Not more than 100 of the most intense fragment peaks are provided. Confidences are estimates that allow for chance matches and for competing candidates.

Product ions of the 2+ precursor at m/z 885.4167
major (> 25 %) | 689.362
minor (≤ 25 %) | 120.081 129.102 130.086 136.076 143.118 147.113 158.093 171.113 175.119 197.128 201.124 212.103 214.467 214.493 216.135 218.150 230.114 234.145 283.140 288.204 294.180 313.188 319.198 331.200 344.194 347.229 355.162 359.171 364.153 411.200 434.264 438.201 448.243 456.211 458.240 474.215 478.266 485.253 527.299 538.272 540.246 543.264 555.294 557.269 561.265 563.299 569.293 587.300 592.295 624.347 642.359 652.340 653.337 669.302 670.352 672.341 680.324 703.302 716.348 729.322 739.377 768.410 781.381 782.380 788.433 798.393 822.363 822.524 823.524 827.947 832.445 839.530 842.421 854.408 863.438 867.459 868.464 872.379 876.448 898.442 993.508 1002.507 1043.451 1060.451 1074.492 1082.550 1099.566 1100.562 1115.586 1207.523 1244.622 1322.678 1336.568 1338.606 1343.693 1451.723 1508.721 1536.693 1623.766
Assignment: GLGRDEEDTSFESLSK
Estimated confidence: very likely
Modified residues: none; Calculated mass: 1768.8115 Da; Precursor error: +4.1 ppm; Intensity explained: 14%; Bond coverage: 8 of 15; Protein match: TRAF family member-associated NF-kappa-B activator (Tank, P70347); Neutral mass: 1768.819 Da; Order not shown by the fragments: G1-L2, G3-D8, T9-S10
Interpreted peaks: y1-H2O (129.102), y1 (147.113), y2 (234.145), y1-NH3 (130.086), imm F (120.081), b8 (872.379), y4 (434.264), b12 (1336.568), b10 (1060.451), b14 (1536.693), b11 (1207.523), a2 (143.118), y2-H2O (216.135), b2 (171.113), b13-H2O^2+ (703.302), y3 (347.229), y5 (563.299), y8 (898.442)
Another precursor seems to contribute: DREVGIPPEQSLETAK, 2+, precursor 884.96. Ions: y2 (218.150), y3 (319.198), y4 (448.243), b5 (557.269), b6 (670.352), y9 (1002.507), y10 (1099.566)

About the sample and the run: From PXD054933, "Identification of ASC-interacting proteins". Taxonomy: Mus musculus. Conditions of this sample: material: bone marrow-derived macrophages; genotype: wild type; treatment: LPS plus ATP; dose: LPS 500 ng/mL, ATP 5 mM; extract: anti-ASC immunoprecipitation. Digestion of the proteins employed trypsin. Fragmentation: HCD; instrument: Q Exactive HF.